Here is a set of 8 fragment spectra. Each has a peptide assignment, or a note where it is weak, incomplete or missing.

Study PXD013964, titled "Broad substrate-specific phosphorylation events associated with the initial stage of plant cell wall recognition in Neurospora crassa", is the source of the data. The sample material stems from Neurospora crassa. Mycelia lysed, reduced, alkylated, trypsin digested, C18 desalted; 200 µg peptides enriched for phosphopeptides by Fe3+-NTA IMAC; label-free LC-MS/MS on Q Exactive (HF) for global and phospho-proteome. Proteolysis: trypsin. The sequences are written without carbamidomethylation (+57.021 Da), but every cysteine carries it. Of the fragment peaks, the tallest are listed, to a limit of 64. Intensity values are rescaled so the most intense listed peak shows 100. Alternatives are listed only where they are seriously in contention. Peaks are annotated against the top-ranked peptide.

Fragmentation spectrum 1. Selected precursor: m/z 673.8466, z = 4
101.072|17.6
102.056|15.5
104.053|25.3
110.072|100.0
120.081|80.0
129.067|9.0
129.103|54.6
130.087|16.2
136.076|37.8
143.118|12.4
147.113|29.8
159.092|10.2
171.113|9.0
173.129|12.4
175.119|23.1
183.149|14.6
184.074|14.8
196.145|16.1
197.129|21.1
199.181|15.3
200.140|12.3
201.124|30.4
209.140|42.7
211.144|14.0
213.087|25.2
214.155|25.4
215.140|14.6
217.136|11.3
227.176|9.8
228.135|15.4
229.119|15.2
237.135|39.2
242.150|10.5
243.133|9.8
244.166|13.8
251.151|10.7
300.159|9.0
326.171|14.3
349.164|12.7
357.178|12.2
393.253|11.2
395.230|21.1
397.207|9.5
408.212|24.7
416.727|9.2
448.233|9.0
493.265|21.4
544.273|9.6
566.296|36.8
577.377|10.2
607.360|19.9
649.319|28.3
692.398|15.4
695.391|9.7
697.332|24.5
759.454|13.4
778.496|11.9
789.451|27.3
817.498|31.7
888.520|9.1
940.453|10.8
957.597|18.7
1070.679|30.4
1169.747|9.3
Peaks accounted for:
147.113: y1+ +K
393.253: y3+ +FV
197.129: y3++
577.377: y5+ +LA
692.398: y6+ +D
789.451: y7+ +P
395.230: y7++
237.135: b2+ +HV
566.296: b5+ +SLE
697.332: b6+ +M
129.103: y1-H2O+
130.087: y1-NH3+
209.140: a2+
326.171: int PDL
357.178: int GLDA
397.207: int LDAP
101.072: Q immonium
102.056: E immonium
104.053: M immonium
110.072: H immonium
120.081: F immonium
Leading candidate: HVSLEMVNNAVHSQGLDAPDLAFVK picked at isotope +1 (0.80); alternatively none of these (0.20)

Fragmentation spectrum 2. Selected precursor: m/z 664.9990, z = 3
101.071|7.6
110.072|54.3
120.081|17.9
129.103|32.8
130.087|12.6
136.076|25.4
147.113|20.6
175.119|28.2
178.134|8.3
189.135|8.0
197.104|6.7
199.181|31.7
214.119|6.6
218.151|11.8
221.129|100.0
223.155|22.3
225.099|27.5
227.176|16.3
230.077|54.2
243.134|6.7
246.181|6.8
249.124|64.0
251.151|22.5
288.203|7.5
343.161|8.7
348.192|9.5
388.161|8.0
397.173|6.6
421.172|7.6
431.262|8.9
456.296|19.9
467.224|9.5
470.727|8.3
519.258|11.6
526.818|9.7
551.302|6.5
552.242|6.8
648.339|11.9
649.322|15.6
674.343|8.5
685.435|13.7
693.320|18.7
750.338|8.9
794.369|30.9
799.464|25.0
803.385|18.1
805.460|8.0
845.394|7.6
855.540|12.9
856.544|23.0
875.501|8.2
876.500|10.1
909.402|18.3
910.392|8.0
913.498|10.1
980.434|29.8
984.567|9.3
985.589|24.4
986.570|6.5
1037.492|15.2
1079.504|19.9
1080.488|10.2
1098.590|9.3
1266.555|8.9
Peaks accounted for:
175.119: y1+ +R
431.262: y3+ +IE(+14.02)
674.343: y5+ +QD
803.385: y6+ +E
470.727: y7++ +H
1037.492: y8+ +P
519.258: y8++
1266.555: y10+ +DN
227.176: b2+ +IL
750.338: y12-NH3++
199.181: a2+
343.161: int LDN
388.161: int YSH
101.071: Q immonium
110.072: H immonium
136.076: Y immonium
Leading candidate: ILYSHLDNPHEQDIE(+14.02)R (0.70); alternatively none of these (0.30)

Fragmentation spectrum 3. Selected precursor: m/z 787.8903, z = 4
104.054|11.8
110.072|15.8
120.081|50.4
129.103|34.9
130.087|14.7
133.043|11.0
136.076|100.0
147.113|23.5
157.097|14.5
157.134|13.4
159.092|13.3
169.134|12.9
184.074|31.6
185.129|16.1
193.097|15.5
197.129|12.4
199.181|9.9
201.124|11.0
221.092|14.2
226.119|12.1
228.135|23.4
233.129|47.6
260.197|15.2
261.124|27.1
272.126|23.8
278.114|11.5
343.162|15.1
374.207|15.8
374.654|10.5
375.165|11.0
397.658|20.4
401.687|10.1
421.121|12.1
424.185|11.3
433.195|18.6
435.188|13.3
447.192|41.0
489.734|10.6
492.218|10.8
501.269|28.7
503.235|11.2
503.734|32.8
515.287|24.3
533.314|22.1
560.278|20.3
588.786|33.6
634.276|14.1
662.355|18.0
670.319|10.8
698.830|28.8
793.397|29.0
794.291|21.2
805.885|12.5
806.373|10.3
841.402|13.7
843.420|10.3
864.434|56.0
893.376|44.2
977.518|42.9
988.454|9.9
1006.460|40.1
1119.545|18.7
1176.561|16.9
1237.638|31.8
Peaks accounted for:
147.113: y1+ +K
260.197: y2+ +I
533.314: y4+ +CI
662.355: y5+ +E
793.397: y6+ +M
864.434: y7+ +A
977.518: y8+ +L
1237.638: y10+ +PY
503.235: b4+
634.276: b5+ +M
397.658: b6++ +C
893.376: b7+ +V
447.192: b7++
1006.460: b8+ +L
503.734: b8++
1119.545: b9+ +L
560.278: b9++
1176.561: b10+ +G
588.786: b10++
670.319: b11++ +Y
698.830: b12++ +G
805.885: b14++ +VD
841.402: b15++ +A
129.103: y1-H2O+
130.087: y1-NH3+
988.454: b8-H2O+
201.124: a2+
157.097: int GV
157.134: int AI-CO
185.129: int AI
193.097: int GY-CO
221.092: int GY
228.135: int IN
233.129: int PY-CO
261.124: int PY
272.126: int GVD
278.114: int GYG
343.162: int GVDA
374.207: int PYL
375.165: int NPY
421.121: int MEC
435.188: int YGVD
104.054: M immonium
110.072: H immonium
133.043: C(cam) immonium
136.076: Y immonium
Leading candidate: EVHHMCVLLGYGVDAINPYLAMECIIK picked at isotope +3 (0.85); alternatively EVHHMCVLLGYGVDAIN(+0.98)PYLAMECIIK picked at isotope +2 (0.15)

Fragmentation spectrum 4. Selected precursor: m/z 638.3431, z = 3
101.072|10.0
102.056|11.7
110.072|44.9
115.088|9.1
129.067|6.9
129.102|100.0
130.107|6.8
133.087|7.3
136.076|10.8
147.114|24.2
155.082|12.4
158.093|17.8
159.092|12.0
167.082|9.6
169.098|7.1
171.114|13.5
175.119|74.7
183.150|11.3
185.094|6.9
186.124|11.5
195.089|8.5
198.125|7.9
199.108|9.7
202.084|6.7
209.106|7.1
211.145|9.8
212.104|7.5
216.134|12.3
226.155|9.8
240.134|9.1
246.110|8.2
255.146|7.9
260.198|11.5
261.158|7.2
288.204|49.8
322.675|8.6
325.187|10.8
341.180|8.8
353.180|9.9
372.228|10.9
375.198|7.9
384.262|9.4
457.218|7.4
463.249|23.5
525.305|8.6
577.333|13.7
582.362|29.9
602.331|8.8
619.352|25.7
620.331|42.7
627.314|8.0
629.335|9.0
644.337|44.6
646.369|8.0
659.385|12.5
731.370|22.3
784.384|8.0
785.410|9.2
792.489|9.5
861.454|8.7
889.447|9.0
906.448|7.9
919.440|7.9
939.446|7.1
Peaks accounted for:
147.114: y1+ +K
261.158: y3+ +GG
375.198: y4+ +N
644.337: y7+ +PTA
322.675: y7++
731.370: y8+ +S
919.440: y10+ +ST
384.262: b4+
582.362: b6+ +PT
792.489: b8+ +PI
129.102: y1-H2O+
186.124: y2-H2O+
627.314: y7-NH3+
211.145: b2-NH3+
130.107: y1-H2O+ isotope
Leading candidate: KVGVPTPINSSTSPTANGGK picked at isotope +1 (0.85); alternatively none of these (0.15)

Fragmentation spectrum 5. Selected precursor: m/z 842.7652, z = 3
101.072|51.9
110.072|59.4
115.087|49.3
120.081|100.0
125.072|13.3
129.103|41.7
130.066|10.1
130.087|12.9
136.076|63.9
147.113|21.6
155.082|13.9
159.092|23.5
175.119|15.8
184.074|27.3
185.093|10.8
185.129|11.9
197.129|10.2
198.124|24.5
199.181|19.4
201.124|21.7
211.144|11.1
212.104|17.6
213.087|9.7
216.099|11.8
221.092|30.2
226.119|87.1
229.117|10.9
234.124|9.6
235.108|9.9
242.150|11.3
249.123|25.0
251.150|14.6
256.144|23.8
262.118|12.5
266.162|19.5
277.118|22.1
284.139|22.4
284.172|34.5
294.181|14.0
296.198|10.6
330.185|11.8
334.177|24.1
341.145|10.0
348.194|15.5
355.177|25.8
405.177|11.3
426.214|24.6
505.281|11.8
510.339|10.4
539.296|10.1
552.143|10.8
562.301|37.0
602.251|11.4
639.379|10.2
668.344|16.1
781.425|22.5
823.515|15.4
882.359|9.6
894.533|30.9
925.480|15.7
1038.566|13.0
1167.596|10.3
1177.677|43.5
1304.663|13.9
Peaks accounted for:
147.113: y1+ +K
284.172: y2+ +H
510.339: y4+ +LI
639.379: y5+ +E
823.515: y7+ +AI
894.533: y8+ +A
1177.677: y10+ +PW
277.118: b2+ +FE
405.177: b3+ +Q
882.359: b7+
129.103: y1-H2O+
130.087: y1-NH3+
266.162: y2-H2O+
602.251: b5-H2O+
249.123: a2+
355.177: int PWA
426.214: int PWAA
539.296: int PWAAI
668.344: int PWAAIE
101.072: Q immonium
110.072: H immonium
120.081: F immonium
159.092: W immonium
Leading candidate: FEQTNFDLQPQPWAAIELIHK picked at isotope +1 (0.95)

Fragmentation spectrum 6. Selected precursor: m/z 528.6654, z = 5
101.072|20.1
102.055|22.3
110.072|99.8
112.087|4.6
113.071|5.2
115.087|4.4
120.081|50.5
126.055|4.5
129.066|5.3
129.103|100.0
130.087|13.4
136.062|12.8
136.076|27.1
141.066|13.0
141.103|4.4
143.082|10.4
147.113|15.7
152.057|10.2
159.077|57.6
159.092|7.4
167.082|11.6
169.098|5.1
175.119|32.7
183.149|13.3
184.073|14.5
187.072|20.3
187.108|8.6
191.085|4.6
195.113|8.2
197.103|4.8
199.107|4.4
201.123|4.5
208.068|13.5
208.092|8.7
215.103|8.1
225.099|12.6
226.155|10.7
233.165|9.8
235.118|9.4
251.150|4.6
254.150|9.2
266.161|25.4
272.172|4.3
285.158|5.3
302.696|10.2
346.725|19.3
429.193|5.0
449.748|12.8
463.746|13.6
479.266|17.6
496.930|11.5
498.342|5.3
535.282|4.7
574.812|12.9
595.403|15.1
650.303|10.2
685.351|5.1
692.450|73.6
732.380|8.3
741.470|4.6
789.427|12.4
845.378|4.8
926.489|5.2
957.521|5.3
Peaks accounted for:
175.119: y1+ +R
498.342: y4+ +PLL
595.403: y5+ +P
692.450: y6+ +P
346.725: y6++
574.812: y10++
187.072: b2+ +DA
159.077: a2+
101.072: Q immonium
110.072: H immonium
112.087: R-NH3 immonium
Leading candidate: DANGGRIS(+79.97)PTLAQQTMSHPPPLLR picked at isotope +2 (0.60); alternatively DAN(+0.98)GGRIS(+79.97)PTLAQQTMSHPPPLLR picked at isotope +1 (0.15); alternatively DANGGRISPT(+79.97)LAQQTMSHPPPLLR picked at isotope +2 (0.05); alternatively none of these (0.20)

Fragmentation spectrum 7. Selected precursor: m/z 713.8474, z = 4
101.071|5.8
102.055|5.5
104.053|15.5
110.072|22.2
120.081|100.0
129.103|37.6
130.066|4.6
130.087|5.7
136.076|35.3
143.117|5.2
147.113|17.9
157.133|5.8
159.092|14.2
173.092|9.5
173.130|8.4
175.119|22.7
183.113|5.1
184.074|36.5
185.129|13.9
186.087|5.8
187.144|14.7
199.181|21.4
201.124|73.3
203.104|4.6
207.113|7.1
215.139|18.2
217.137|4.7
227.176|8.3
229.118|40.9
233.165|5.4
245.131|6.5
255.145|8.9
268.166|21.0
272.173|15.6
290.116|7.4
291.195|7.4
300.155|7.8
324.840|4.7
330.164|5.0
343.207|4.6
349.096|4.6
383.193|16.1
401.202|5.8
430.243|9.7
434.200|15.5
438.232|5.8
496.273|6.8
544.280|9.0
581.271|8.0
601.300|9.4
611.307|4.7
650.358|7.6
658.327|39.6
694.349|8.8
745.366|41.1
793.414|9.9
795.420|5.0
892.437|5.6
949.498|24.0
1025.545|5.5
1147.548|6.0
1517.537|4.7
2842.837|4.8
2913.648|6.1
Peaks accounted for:
175.119: y1+ +R
272.173: y2+ +P
343.207: y3+ +A
430.243: y4+ +S
544.280: y5+ +N
601.300: y6+ +G
658.327: y7+ +G
745.366: y8+ +S
892.437: y9+ +F
229.118: b2+ +DL
300.155: b3+ +A
401.202: b4+ +T
255.145: y2-NH3+
207.113: y4-NH3++
383.193: b4-H2O+
496.273: b5-H2O+
201.124: a2+
157.133: int LA-CO
173.092: int AT
185.129: int LA
187.144: int TL-CO
199.181: int LI-CO
215.139: int TL
227.176: int LI
110.072: H immonium
120.081: F immonium
136.076: Y immonium
Leading candidate: DLATLIATILSHYCVGDDFSGGNSAPR picked at isotope +2 (0.90)

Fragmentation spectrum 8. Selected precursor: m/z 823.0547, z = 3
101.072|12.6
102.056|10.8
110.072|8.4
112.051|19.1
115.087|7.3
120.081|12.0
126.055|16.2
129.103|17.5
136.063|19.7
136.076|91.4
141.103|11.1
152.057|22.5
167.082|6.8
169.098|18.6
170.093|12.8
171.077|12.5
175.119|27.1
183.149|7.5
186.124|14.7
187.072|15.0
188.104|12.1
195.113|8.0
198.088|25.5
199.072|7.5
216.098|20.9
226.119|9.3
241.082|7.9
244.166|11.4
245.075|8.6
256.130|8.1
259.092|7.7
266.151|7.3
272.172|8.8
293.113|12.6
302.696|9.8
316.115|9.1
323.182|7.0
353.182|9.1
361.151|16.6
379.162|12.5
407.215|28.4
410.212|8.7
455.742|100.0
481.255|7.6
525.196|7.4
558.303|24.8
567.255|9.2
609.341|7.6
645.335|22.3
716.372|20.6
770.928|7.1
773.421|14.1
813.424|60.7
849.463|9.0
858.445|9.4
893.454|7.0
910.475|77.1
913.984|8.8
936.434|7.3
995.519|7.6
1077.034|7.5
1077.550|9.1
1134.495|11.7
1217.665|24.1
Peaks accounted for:
175.119: y1+ +R
558.303: y5+
645.335: y6+ +S
716.372: y7+ +A
813.424: y8+ +P
407.215: y8++
910.475: y9+ +P
455.742: y9++
1217.665: y12+ +PPL
609.341: y12++
216.098: b2+ +QS
379.162: b3+ +Y
893.454: y9-NH3+
849.463: y17-H3PO4++
913.984: y18-H3PO4++
995.519: y19-H3PO4++
1077.034: y20-H3PO4++
198.088: b2-H2O+
199.072: b2-NH3+
361.151: b3-H2O+
525.196: b4-NH3+
101.072: a1+
188.104: a2+
141.103: int PA-CO
169.098: int PA
195.113: int PP
256.130: int ASP
266.151: int PPA
293.113: int YE
353.182: int PPAS
102.056: E immonium
136.076: Y immonium
Leading candidate: QSYYEASPRS(+79.97)PPLPPASPSAQR picked at isotope +1 (0.60); alternatively QSYYEAS(+79.97)PRSPPLPPASPSAQR picked at isotope +1 (0.35)